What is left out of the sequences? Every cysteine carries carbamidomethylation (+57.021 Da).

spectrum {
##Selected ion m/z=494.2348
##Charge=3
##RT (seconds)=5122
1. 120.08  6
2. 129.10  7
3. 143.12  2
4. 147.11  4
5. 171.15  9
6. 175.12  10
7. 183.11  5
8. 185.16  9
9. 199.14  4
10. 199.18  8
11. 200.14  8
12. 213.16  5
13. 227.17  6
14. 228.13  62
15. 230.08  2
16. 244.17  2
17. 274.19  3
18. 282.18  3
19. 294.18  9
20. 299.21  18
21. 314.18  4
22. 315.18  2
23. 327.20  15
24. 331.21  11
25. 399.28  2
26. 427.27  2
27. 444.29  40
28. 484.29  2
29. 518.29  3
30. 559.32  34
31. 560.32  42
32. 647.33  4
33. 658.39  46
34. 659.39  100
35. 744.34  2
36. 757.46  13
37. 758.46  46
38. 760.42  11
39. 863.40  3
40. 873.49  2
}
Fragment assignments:
| m/z | ion |
|---|---|
| 147.11 | y1 |
| 294.18 | y2 |
| 863.40 | y7 |
| 228.13 | b2 |
| 129.10 | y1-H2O |
| 200.14 | a2 |
| 120.08 | imm F |
Candidate: INDGAFSHVMDFK
ID confidence: strong, 90%
Formula: C66H97N17O20S; Error: +0.6 ppm; Bond coverage: 4 of 12; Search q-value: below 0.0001; Species: Bacillus atrophaeus; Stretches of unproven order: I1-N2, D3-F6, S7-D11
Likely interfering peptide: GGLVVDIGVR, charge 2, m/z 492.80; its peaks: y1 175.12, y2 274.19, b4 327.20, y3 331.21, y4 444.29, y5 559.32, y6 658.39, y7 757.46

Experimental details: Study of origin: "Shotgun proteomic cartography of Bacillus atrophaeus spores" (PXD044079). The origin of the sample is Bacillus atrophaeus ATCC 9372. The sample: strain: ATCC 9372; material: spores; extract: SDS-PAGE single band, trypsin digest. enzyme=trypsin. Instrument | Q Exactive HF.